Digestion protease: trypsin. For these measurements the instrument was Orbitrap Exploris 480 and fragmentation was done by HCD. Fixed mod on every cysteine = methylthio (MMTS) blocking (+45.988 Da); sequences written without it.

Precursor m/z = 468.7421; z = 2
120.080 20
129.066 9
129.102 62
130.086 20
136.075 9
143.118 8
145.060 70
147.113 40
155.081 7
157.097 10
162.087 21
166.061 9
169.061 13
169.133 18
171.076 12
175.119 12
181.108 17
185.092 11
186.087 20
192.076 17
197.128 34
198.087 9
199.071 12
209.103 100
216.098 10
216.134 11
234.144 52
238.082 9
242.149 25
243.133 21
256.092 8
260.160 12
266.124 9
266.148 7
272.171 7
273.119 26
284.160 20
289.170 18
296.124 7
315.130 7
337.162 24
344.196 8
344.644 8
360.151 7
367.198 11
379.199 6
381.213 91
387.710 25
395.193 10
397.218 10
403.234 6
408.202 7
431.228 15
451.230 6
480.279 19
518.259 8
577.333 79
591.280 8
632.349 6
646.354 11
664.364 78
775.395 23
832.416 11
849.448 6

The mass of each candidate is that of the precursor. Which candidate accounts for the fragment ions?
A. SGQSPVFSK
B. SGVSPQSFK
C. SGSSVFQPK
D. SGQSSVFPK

Option: A; peptide: SGQSPVFSK.

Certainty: 99%
Fragment ions: {"120.080": "imm F", "129.102": "y1-H2O+", "130.086": "y1-NH3+", "145.060": "b2+", "147.113": "y1+", "157.097": "int(SP-CO)", "169.133": "int(PV-CO)", "185.092": "int(SP)", "186.087": "int(GQ)", "197.128": "int(PV)", "198.087": "int(QS-H2O)", "216.098": "int(QS)", "216.134": "y2-H2O+", "234.144": "y2+", "256.092": "b3-NH3+", "266.148": "int(SPV-H2O)", "273.119": "b3+", "284.160": "int(SPV)", "289.170": "y5++", "344.196": "int(PVF)", "360.151": "b4+", "381.213": "y3+", "387.710": "y7-H2O++", "431.228": "int(SPVF)", "480.279": "y4+", "577.333": "y5+", "646.354": "y6-H2O+", "664.364": "y6+", "775.395": "y7-NH3+", "832.416": "y8-NH3+", "849.448": "y8+"}